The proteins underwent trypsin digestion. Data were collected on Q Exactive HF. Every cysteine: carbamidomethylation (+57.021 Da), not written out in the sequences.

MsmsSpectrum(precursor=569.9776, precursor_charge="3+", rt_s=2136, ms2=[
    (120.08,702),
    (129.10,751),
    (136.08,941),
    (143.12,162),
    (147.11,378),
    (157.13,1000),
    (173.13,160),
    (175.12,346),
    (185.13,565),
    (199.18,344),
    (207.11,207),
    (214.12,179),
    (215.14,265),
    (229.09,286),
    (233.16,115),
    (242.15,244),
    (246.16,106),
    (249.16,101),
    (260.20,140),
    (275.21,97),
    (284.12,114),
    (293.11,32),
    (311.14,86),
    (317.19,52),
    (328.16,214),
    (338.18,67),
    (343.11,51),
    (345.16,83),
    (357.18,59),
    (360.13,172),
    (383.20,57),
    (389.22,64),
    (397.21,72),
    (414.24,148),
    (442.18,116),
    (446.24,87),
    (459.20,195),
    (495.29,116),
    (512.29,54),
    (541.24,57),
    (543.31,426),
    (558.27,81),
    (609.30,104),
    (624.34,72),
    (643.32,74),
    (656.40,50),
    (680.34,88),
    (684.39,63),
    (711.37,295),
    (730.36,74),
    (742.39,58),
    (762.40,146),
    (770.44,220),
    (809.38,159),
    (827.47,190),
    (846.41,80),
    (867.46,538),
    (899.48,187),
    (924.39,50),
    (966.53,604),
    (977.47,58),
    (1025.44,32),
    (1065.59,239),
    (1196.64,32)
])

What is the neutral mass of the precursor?
That works out to 1706.911 Da: (m/z − 1.00728) × 3.

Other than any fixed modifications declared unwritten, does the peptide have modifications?
No modification to report.

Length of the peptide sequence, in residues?
Peptide length = 16 residues.

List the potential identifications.
ALVNNMVVGVSEGYKK (prob. 0.99)

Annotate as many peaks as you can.
129.10,y1-H2O
136.08,imm(Y)
147.11,y1
157.13,a2
185.13,b2
214.12,internal-VN
229.09,internal-NN
275.21,y2
328.16,internal-VNN
345.16,internal-NMV
360.13,internal-NNM
397.21,y7-NH3++
459.20,internal-VNNM
495.29,y4
512.29,b5
624.34,y5
643.32,b6
711.37,y6
742.39,b7
762.40,y14++
867.46,y8
966.53,y9
1065.59,y10
1196.64,y11

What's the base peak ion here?
m/z 157.13 is labelled a2, which refers to the first 2 residues (AL), charge 1+, minus CO.

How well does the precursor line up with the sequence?
The error is +4.9 ppm, given a calculated m/z of 569.9748.

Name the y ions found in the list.
y1, y2, y4, y5, y6, y8, y9, y10, y11 and y14.